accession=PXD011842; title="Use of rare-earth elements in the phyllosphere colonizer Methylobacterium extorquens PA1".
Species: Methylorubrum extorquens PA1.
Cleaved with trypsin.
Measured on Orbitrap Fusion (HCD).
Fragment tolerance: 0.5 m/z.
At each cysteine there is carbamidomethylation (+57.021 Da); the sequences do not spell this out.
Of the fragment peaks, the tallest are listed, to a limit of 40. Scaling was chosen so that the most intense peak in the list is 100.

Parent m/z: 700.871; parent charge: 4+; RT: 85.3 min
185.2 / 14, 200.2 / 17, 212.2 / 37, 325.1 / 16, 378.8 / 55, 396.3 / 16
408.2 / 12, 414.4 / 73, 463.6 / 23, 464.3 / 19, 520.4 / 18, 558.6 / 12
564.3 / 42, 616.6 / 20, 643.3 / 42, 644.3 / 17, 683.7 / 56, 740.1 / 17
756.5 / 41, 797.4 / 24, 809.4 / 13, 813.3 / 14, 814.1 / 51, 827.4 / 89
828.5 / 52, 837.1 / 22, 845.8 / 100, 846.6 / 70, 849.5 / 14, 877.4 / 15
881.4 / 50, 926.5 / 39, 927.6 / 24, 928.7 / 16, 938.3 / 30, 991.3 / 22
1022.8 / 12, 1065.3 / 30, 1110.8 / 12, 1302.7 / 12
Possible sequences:
* HGFTSLLAVIAPNLPCKPN[Deamidated]TLM[Oxidation]FNK (45%)
* HGFTSLLAVIAPN[Deamidated]LPCKPNTLM[Oxidation]FNK (35%)
* HGFTSLLAVIAPNLPCKPNTLM[Oxidation]FN[Deamidated]K (10%)
Protein's organism: Methylorubrum extorquens | Measured neutral mass: 2799.455 Da
Matched peaks under the best match: y3 = 408.2, y13²⁺ = 797.4, y14²⁺ = 845.8, y14³⁺ = 564.3, y15²⁺ = 881.4, y16²⁺ = 938.3, b6 = 643.3, b7 = 756.5, b7²⁺ = 378.8, b8 = 827.4, b8²⁺ = 414.4, b9 = 926.5, b10²⁺ = 520.4, b11 = 1110.8, y14-H2O²⁺ = 837.1, b8-H2O = 809.4, b6+i = 644.3, b8+i = 828.5, b9+i = 927.6